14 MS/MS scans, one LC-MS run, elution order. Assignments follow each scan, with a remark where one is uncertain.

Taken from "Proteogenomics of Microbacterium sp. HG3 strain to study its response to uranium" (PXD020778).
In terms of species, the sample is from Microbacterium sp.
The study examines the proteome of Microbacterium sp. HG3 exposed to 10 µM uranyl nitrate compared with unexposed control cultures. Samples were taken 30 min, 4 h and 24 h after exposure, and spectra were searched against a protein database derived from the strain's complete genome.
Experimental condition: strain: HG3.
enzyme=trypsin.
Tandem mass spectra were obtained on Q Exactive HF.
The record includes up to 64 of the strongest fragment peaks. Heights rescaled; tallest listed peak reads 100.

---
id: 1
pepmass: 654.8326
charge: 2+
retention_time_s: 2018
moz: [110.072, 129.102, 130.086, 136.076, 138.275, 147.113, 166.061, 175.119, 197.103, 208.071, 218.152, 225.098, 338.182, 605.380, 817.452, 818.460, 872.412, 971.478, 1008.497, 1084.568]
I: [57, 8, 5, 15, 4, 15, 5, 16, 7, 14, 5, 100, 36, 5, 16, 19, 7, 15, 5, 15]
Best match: SHLVDGTFAYAK
Match confidence: fairly high, 90%
Fragment annotation:
110.07 → Imm-H
129.10 → y1-H2O+
130.09 → y1-NH3+
136.08 → Imm-Y
147.11 → y1+
197.10 → a2+
218.15 → y2+
225.10 → b2+
338.18 → b3+
872.41 → y8+
971.48 → y9+
1084.57 → y10+

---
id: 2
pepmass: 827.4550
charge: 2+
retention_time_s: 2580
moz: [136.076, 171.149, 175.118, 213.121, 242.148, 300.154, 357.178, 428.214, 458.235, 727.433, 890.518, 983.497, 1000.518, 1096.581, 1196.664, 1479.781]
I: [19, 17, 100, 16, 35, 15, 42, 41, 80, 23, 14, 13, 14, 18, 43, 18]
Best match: LQDAIISGELRPGER
Match confidence: fairly high, 90%
Fragment annotation:
175.12 → y1+
242.15 → b2+
300.15 → internal DAI
357.18 → b3+
428.21 → b4+
458.24 → y4+
983.50 → y9-NH3+
1000.52 → y9+
1096.58 → y10-NH3+
1196.66 → b11+
1479.78 → b14+

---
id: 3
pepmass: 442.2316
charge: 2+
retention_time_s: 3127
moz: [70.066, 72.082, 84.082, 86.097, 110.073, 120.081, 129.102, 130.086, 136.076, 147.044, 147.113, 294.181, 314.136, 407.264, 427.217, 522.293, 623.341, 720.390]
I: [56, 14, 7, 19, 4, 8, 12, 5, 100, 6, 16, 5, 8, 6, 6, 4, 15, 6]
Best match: YPTDLFK
Match confidence: high, 99%
Fragment annotation:
70.07 → Imm-P
84.08 → Imm-K-NH3
86.10 → Imm-L/I
120.08 → Imm-F
129.10 → y1-H2O+
130.09 → y1-NH3+
136.08 → Imm-Y
147.11 → y1+
294.18 → y2+
314.14 → internal PTD
407.26 → y3+
427.22 → internal PTDL
522.29 → y4+
623.34 → y5+
720.39 → y6+

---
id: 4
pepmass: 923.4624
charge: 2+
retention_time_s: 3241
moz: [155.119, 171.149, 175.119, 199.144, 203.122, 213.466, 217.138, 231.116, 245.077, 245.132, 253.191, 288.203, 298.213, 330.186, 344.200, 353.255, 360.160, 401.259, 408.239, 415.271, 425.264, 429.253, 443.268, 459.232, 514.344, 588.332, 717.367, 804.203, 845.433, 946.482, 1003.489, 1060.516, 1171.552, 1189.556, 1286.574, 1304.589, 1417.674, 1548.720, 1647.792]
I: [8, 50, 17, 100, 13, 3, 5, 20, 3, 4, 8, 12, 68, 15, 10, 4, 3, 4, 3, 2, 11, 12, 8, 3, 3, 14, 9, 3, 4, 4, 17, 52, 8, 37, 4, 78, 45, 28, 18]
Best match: VVVMLDEGGTQEYHLR
Match confidence: high, 99%
Fragment annotation:
171.15 → a2+
175.12 → y1+
199.14 → b2+
203.12 → internal VM-CO
217.14 → internal ML-CO
231.12 → internal VM
245.08 → internal DE
245.13 → internal ML
288.20 → y2+
298.21 → b3+
330.19 → internal VVM
344.20 → internal VML
360.16 → internal MLD
401.26 → a4+
408.24 → y3-NH3+
425.26 → y3+
429.25 → b4+
443.27 → internal VVML
588.33 → y4+
717.37 → y5+
845.43 → y6+
946.48 → y7+
1003.49 → y8+
1060.52 → y9+
1171.55 → y10-H2O+
1189.56 → y10+
1286.57 → y11-H2O+
1304.59 → y11+
1417.67 → y12+
1548.72 → y13+
1647.79 → y14+

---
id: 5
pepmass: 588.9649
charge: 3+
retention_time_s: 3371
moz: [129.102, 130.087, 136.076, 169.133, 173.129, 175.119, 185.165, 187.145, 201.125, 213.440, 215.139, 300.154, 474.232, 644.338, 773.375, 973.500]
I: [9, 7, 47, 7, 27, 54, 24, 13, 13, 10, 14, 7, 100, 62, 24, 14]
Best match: LTYAGNTASLEGLPSDR
Match confidence: fairly high, 90%
Fragment annotation:
136.08 → Imm-Y
173.13 → internal SL-CO
175.12 → y1+
187.15 → a2+
201.13 → internal SL
215.14 → b2+
300.15 → internal LEG
474.23 → y4+
644.34 → y6+
773.38 → y7+
973.50 → y9+

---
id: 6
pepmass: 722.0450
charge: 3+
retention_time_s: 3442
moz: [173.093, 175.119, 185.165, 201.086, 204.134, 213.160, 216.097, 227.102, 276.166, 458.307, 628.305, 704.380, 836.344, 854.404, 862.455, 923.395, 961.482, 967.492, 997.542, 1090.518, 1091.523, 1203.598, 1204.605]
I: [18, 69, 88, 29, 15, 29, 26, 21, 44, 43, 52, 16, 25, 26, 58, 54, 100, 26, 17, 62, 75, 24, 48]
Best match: AEGLRPTHVLEGAEMDAVLR
Match confidence: fairly high, 90%
Fragment annotation:
173.09 → a2+
175.12 → y1+
185.17 → internal VL-CO
201.09 → b2+
213.16 → internal VL
458.31 → y4+
704.38 → y6+
862.46 → b8+
961.48 → y9+
1090.52 → y10+
1091.52 → y10+ isotope
1203.60 → y11+

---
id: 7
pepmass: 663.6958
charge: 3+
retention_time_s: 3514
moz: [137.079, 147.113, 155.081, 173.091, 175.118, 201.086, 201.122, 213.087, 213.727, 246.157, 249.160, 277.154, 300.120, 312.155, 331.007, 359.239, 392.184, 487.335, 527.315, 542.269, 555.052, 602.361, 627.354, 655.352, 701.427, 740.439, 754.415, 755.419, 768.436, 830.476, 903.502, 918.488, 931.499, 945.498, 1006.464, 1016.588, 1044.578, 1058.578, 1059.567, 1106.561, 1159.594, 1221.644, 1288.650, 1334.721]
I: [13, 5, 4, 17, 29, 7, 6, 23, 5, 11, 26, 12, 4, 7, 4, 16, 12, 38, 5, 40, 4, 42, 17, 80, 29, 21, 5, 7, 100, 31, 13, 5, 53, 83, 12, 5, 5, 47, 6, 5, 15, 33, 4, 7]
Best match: RAEQGIIYIDEVDKIAR
Match confidence: high, 99%
Fragment annotation:
173.09 → internal AE-CO
175.12 → y1+
201.09 → internal AE
246.16 → y2+
249.16 → internal IY-CO
277.15 → internal IY
359.24 → y3+
487.34 → y4+
542.27 → b5+
602.36 → y5+
627.35 → a6+
655.35 → b6+
701.43 → y6+
740.44 → a7+
768.44 → b7+
830.48 → y7+
903.50 → a8+
931.50 → b8+
945.50 → y8+
1016.59 → a9+
1044.58 → b9+
1058.58 → y9+
1159.59 → b10+
1221.64 → y10+
1288.65 → b11+
1334.72 → y11+

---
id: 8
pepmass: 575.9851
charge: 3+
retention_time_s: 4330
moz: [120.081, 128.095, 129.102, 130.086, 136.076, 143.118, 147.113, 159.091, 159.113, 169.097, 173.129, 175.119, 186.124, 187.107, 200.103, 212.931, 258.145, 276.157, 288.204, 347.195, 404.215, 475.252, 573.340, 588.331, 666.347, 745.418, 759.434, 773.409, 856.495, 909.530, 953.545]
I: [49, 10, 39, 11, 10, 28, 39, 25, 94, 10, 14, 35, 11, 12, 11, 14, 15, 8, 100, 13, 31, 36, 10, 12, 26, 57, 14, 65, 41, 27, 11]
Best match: WSRFPVPPSVAVDLR
Match confidence: fairly high, 90%
Fragment annotation:
120.08 → Imm-F
159.09 → Imm-W
159.11 → internal SV-CO
169.10 → internal SV-H2O
175.12 → y1+
187.11 → internal SV
258.15 → internal SVA
288.20 → y2+
475.25 → b8-H2O++
573.34 → y5+
745.42 → a6+
759.43 → y7+
773.41 → b6+
856.50 → y8+
953.55 → y9+

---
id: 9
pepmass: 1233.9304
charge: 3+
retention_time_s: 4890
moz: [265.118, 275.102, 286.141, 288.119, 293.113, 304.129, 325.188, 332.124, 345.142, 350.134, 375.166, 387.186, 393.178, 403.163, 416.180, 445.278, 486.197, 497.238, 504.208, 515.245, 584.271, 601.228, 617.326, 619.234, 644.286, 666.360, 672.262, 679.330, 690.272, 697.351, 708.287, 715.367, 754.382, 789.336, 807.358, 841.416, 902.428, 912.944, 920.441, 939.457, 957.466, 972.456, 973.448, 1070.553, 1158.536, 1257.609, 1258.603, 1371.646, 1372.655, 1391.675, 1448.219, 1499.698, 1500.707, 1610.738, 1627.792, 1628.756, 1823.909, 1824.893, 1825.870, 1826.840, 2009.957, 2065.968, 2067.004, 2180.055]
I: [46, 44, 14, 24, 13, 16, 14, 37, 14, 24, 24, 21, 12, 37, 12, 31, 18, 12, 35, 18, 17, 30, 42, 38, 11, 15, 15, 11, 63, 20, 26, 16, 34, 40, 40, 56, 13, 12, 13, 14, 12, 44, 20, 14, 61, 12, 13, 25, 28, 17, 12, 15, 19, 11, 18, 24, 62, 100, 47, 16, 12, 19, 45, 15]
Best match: EYGATDAVITGDGGTLLGGQPVQQNVWMSHGDQVAK
Match confidence: fairly high, 90%
Fragment annotation:
265.12 → a2+
275.10 → b2-H2O+
286.14 → internal DAV
288.12 → internal ATD
293.11 → b2+
325.19 → internal QPV
332.12 → b3-H2O+
345.14 → internal GATD
350.13 → b3+
387.19 → internal TDAV
393.18 → internal YGAT
403.16 → b4-H2O+
445.28 → y4+
504.21 → b5-H2O+
617.33 → y6+
619.23 → b6-H2O+
666.36 → internal PVQQNV
690.27 → b7-H2O+
708.29 → b7+
754.38 → y7+
789.34 → b8-H2O+
807.36 → b8+
841.42 → y8+
902.43 → b9-H2O+
920.44 → b9+
972.46 → y9+
1158.54 → y10+
1257.61 → y11+
1258.60 → y11+ isotope
1371.65 → y12+
1372.66 → y12+ isotope
1499.70 → y13+
1500.71 → y13+ isotope
1610.74 → y14-NH3+
1627.79 → y14+
1823.91 → y16+
2065.97 → y19+

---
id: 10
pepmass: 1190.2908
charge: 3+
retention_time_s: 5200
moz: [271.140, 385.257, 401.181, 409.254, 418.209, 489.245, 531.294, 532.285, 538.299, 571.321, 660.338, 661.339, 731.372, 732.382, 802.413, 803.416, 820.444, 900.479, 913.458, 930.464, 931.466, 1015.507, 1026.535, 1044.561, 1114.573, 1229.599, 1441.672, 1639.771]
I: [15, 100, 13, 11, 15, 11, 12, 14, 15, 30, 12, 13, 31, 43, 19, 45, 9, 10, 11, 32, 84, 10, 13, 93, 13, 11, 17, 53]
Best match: LVSHTLSIGPVRVPEGSSLPTPDDVDTLDADPLR
Match confidence: fairly high, 90%
Fragment annotation:
385.26 → y3+
538.30 → b5+
571.32 → y5+
900.48 → y8+
1015.51 → y9+
1114.57 → y10+
1229.60 → y11+
1441.67 → y13+
1639.77 → y15+

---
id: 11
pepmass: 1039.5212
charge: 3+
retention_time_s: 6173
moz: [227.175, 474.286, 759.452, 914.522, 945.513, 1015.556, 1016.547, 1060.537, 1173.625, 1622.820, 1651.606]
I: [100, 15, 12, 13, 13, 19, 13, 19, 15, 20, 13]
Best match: ILFSDAQTM[Oxidation]ILDEPTNHLDADSVVWLR at M+1
Match confidence: low, 55%
Close rivals: ILFSDAETM[Oxidation]ILDEPTNHLDADSVVWLR - very low, 30%
The fragments do not clearly separate these candidates.
Fragment annotation (best match):
227.18 → b2+
474.29 → y3+
759.45 → y6+
945.51 → y8+
1060.54 → y9+
1173.63 → y10+
1622.82 → y14+

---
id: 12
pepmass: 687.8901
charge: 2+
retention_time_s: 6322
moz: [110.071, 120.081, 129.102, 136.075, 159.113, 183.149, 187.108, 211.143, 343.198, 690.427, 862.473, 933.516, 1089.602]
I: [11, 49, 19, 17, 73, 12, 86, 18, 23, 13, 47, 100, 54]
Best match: SVVGVAGDLFAALR
Match confidence: fairly high, 90%
Fragment annotation:
120.08 → Imm-F
159.11 → a2+
187.11 → b2+
343.20 → b4+
690.43 → y6+
862.47 → y8+
933.52 → y9+
1089.60 → y11+

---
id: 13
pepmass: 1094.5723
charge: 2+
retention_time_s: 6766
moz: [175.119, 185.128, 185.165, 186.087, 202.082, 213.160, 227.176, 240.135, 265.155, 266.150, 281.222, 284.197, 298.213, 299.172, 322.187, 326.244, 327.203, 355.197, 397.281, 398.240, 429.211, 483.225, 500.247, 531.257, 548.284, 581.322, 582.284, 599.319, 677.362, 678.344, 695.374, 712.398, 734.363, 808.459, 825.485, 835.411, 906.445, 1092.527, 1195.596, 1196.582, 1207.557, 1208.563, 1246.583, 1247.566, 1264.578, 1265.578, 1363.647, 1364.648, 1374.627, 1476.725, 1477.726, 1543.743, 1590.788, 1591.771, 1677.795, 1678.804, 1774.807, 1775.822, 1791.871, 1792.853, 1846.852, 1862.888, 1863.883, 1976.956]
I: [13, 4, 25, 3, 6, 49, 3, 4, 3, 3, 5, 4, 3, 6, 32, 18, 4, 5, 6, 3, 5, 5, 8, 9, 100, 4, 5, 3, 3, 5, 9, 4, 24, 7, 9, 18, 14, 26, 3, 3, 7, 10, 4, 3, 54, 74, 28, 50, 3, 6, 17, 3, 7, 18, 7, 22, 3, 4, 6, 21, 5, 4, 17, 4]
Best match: VLIANSNLVGDWATWPEFR
Match confidence: fairly high, 85%
Close rivals: VLLANSNLVGDWATWPEFR - very low, 5%
Mass alone cannot separate the I and L versions.
Fragment annotation (best match):
175.12 → y1+
185.13 → internal IA
185.17 → a2+
186.09 → internal AN
202.08 → internal NS
213.16 → b2+
227.18 → internal LI
298.21 → internal LIA
299.17 → internal IAN
322.19 → y2+
326.24 → b3+
327.20 → internal NLV
397.28 → b4+
429.21 → internal NSNL
531.26 → y4-NH3+
548.28 → y4+
695.37 → b7-NH3+
712.40 → b7+
734.36 → y5+
808.46 → b8-NH3+
825.49 → b8+
835.41 → y6+
906.45 → y7+
1092.53 → y8+
1207.56 → y9+
1208.56 → y9+ isotope
1264.58 → y10+
1265.58 → y10+ isotope
1363.65 → y11+
1476.73 → y12+
1677.80 → y14+
1774.81 → y15-NH3+
1775.82 → y15-NH3+ isotope
1862.89 → y16+

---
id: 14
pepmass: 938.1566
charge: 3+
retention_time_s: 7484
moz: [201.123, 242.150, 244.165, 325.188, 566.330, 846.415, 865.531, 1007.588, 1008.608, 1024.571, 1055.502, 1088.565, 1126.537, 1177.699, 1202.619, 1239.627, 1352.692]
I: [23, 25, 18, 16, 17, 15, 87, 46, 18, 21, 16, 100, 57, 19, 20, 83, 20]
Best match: DSLVSHLTSDALIQMLPTLESGM[Oxidation]IPK
Match confidence: low, 60%
Fragment annotation:
201.12 → internal SL
242.15 → internal IQ
244.17 → y2+
1024.57 → y10-CH4SO+
1055.50 → b10+
1088.57 → y10+
1126.54 → b11+
1239.63 → b12+
1352.69 → b13+